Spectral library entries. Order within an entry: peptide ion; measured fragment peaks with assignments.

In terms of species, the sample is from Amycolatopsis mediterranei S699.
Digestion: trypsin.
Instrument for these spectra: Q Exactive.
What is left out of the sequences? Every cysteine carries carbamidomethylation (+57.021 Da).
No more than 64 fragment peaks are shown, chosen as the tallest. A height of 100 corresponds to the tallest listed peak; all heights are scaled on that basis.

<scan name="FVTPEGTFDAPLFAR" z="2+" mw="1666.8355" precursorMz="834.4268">
<mz>199.107 219.149 227.102 247.144 603.360 660.830 674.395 789.427 936.487 1094.555 1157.605 1320.661 1321.633</mz>
<int>21.1 38.5 29.6 100.0 28.4 39.2 30.9 27.6 29.1 79.8 24.5 57.2 31.7</int>
<assignment>"int. TP" "a2+" "int. PE" "b2+" "y5+" "y12++" "y6+" "y7+" "y8+" "y10+" "" "y12+" ""</assignment>
</scan>
Confidence: very strong, 99%

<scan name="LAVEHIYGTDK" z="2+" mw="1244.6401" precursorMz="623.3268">
<mz>86.097 110.071 115.087 129.102 130.086 136.075 143.118 147.113 157.133 159.113 171.112 175.119 178.053 185.128 187.108 201.122 208.279 223.155 229.118 239.174 244.165 249.097 251.150 262.139 267.108 284.196 301.186 347.228 363.185 366.177 380.193 417.210 420.209 437.213 472.727 479.260 481.730 482.231 522.307 531.266 537.271 550.298 566.784 570.822 583.269 590.288 614.317 614.807 635.384 663.382 687.310 696.354 716.384 744.403 826.440 833.413 879.452 936.477 944.460 945.449 962.454 1003.482 1061.527 1132.566</mz>
<int>83.3 49.4 8.8 49.9 22.4 9.6 15.1 43.2 63.4 8.1 11.1 22.2 16.1 100.0 8.2 12.7 12.0 9.4 12.6 13.5 13.4 8.7 11.8 22.7 14.1 19.7 27.3 9.1 8.5 16.7 12.1 32.9 27.4 8.9 15.4 9.4 10.0 10.8 15.7 33.5 8.2 32.3 37.8 23.8 69.7 9.9 16.0 9.6 8.8 21.8 11.6 46.9 7.7 14.8 10.6 58.4 8.8 16.4 13.5 8.1 43.1 11.2 34.1 16.6</int>
<assignment>"Imm-L/I" "Imm-H" "" "y1-H2O+" "y1-NH3+" "Imm-Y" "int. AV-CO" "y1+" "a2+" "" "int. AV" "" "" "b2+" "" "int. VE-CO" "" "int. HI-CO" "int. VE" "" "" "int. EH-H2O" "int. HI" "y2+" "int. EH" "b3+" "" "" "y3+" "int. VEH" "int. EHI" "y7++" "y4+" "int. AVEH" "y8-H2O++" "int. VEHI" "y8++" "y8++ M+1" "" "y9++" "" "b5+" "y10++" "" "y5+" "" "parent-H2O++" "parent-NH3++" "a6+" "b6+" "" "y6+" "" "" "b7+" "y7+" "" "" "" "" "y8+" "" "y9+" "y10+"</assignment>
</scan>
Confidence: very strong, 99%

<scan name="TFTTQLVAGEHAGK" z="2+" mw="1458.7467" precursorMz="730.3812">
<mz>101.071 110.071 120.081 129.102 147.113 159.113 178.053 185.092 187.108 203.102 204.134 208.136 209.103 210.025 221.128 230.113 249.123 275.171 313.151 331.160 343.197 350.168 395.167 412.230 415.199 433.207 444.245 466.203 494.234 496.268 496.764 541.266 555.797 561.267 565.275 579.268 580.291 588.310 598.293 606.325 628.337 651.318 656.339 669.330 674.354 678.352 692.359 699.376 712.361 721.372 768.399 776.384 863.463 881.483 897.929 948.468 991.523 992.512 1009.546 1019.506 1090.530 1110.589 1194.613 1211.637</mz>
<int>12.6 5.5 7.1 8.7 5.4 14.2 19.0 13.9 5.3 7.6 14.2 6.2 4.9 4.8 100.0 12.4 56.7 13.6 11.2 13.6 8.0 18.0 7.2 26.2 10.9 17.8 9.2 8.6 5.2 6.7 7.1 6.3 6.3 12.7 6.5 9.6 5.4 5.8 45.7 10.5 7.1 8.6 5.5 86.7 9.5 6.7 8.6 4.9 5.5 7.9 88.1 6.5 5.0 72.6 8.1 6.0 5.2 21.3 22.0 5.9 5.2 37.8 5.9 42.4</int>
<assignment>"Imm-Q" "Imm-H" "Imm-F" "y1-H2O+" "y1+" "" "" "int. TT-H2O" "y2-NH3+" "int. TT" "y2+" "" "int. HA" "" "a2+" "int. TQ" "b2+" "y3+" "int. TTQ-H2O" "int. TTQ" "int. TQL" "b3+" "int. AGEH" "y4+" "" "b4-H2O+" "int. TTQL" "" "" "y10-H2O++" "y10-NH3++" "" "y11++" "b5-H2O+" "" "" "" "" "y6+" "y12++" "" "y7-H2O+" "" "y7+" "b6-H2O+" "" "b6+" "" "" "parent-H2O++" "y8+" "" "" "y9+" "" "" "y10-H2O+" "y10-NH3+" "y10+" "" "" "y11+" "y12-NH3+" "y12+"</assignment>
</scan>
Confidence: very strong, 99%